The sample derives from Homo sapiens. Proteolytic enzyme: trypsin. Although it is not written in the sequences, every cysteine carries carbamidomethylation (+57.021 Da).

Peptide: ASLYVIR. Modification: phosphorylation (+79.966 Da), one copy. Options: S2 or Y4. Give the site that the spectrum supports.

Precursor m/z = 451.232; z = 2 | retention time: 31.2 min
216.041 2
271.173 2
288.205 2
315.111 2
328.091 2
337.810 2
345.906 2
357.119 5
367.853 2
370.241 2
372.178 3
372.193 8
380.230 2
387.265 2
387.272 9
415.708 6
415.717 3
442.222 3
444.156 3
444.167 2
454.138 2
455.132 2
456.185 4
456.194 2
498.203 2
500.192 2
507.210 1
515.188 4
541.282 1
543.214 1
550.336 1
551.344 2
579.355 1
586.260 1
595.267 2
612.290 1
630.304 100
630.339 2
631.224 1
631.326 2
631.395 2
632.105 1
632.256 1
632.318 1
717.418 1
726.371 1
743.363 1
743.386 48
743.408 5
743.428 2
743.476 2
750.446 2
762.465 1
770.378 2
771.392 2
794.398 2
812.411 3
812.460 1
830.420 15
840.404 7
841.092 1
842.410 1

It is on Y4, making the peptide ASLY(ph)VIR. The ion evidence from y5++ at 372.193, y4+ at 630.304 and y5+ at 743.386 matches a modified Y4 and not a modification on S2.

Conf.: 0.99
Peak identities:
- imm(Y(ph)), 216.04
- y2-NH3+, 271.17
- y2+, 288.21
- internal-LY(ph), 357.12
- y3-NH3+, 370.24
- y5++, 372.19
- y3+, 387.27
- y6++, 415.71
- precursor-H2O++, 442.22
- internal-SLY(ph), 444.16
- b4+, 515.19
- y4-H2O+, 612.29
- y4+, 630.30
- y5-NH3+, 726.37
- y5+, 743.39
- y6-H2O+, 812.41
- y6+, 830.42